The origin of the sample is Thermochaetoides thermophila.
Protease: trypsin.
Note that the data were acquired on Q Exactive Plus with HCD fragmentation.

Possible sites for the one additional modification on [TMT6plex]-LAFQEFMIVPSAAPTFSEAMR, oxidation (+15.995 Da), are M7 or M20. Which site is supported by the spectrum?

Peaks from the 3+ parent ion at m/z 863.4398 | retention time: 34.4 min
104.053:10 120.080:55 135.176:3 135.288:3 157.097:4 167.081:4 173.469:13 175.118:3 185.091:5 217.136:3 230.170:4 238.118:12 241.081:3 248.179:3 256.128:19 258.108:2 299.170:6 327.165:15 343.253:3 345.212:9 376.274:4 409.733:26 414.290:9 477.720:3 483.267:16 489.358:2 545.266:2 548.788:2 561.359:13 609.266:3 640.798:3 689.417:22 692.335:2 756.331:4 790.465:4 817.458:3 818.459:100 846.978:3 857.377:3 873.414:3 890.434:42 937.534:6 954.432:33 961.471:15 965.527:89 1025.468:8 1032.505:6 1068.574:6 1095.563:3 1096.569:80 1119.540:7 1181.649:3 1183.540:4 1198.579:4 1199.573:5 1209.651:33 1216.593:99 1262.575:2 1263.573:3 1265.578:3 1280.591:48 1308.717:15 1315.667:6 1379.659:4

Result: site M20, [TMT6plex]-LAFQEFMIVPSAAPTFSEAM[Oxidation]R. b7 at 1096.569, b8 at 1209.651 and y12 at 1280.591 will fit M20 but will not fit M7.

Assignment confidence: high, 99%
Assigned peaks: b5 (818.459) | y12-CH4SO (1216.593) | b6 (965.527) | b7 (1096.569) | Imm-F (120.080) | y12 (1280.591) | y8-CH4SO (890.434) | b8 (1209.651) | y8 (954.432) | b4 (689.417) | int. PSA (256.128) | int. PSAA (327.165) | y9-CH4SO (961.471) | b9 (1308.717) | b3 (561.359) | int. PSA-H2O (238.118) | Imm-M (104.053) | b2 (414.290) | y9 (1025.468) | y11-CH4SO (1119.540) | y10-CH4SO (1032.505) | a7 (1068.574) | y13-CH4SO (1315.667) | a6 (937.534) | int. PS (185.091) | y6 (756.331) | tag ion (230.170) | a5 (790.465) | int. PS-H2O (167.081) | int. PS-CO (157.097) | y11 (1183.540) | y13 (1379.659) | y8++ (477.720) | b1 (343.253) | y12++ (640.798) | y7 (857.377) | y5 (609.266) | a8 (1181.649) | y1 (175.118) | y12-NH3 (1263.573) | y12-H2O (1262.575) | int. QE (258.108) | y6-CH4SO (692.335) | y5-CH4SO (545.266)